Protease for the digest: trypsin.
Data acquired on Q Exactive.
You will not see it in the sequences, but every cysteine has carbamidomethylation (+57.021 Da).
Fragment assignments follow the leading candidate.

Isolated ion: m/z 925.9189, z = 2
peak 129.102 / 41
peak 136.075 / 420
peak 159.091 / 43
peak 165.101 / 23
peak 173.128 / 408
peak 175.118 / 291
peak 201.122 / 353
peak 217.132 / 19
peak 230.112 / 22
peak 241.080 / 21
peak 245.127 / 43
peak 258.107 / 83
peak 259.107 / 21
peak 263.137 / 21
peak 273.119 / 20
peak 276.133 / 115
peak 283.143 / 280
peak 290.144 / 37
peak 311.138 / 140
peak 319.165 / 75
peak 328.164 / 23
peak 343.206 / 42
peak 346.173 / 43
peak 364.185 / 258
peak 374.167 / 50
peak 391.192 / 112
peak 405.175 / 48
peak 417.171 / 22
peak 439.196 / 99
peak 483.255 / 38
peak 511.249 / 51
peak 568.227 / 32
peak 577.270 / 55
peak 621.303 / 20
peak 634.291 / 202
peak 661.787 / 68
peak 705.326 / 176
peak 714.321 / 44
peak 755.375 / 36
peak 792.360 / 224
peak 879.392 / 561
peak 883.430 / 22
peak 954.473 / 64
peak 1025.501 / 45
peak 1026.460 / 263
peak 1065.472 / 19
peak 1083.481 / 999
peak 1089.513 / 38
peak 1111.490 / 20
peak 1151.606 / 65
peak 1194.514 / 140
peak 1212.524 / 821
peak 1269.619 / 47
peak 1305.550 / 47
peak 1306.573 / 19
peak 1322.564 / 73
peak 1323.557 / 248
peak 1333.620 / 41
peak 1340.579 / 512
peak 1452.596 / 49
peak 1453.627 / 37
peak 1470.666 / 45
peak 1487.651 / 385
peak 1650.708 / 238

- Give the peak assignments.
  y1 175.118, y2 290.144, y3 391.192, y4 577.270, y5 634.291, y6 705.326, y7 792.360, y8 879.392, y9 1026.460, y10 1083.481, y11 1212.524, y12 1340.579, y13 1487.651, y14 1650.708, b2 201.122, b3 364.185, b4 511.249, y2-NH3 273.119, y3-NH3 374.167, y10-H2O 1065.472, y11-H2O 1194.514, y12-H2O 1322.564, y12-NH3 1323.557, y12-H2O^2 661.787, b3-H2O 346.173, b5-H2O 621.303, a2 173.128, a4 483.255, QE-CO internal 230.112, QE internal 258.107, VY internal 263.137, FQ internal 276.133, YF-CO internal 283.143, YF internal 311.138, FQE internal 405.175, YFQ internal 439.196, immonium Y 136.075, immonium W 159.091

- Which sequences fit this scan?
  * TVYFQEGFSSAGWTDR (very high)

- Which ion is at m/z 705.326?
  At m/z 705.326: y6, corresponding to the last 6 residues (AGWTDR), charge 1+.

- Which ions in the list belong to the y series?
  y1, y2, y3, y4, y5, y6, y7, y8, y9, y10, y11, y12, y13 and y14.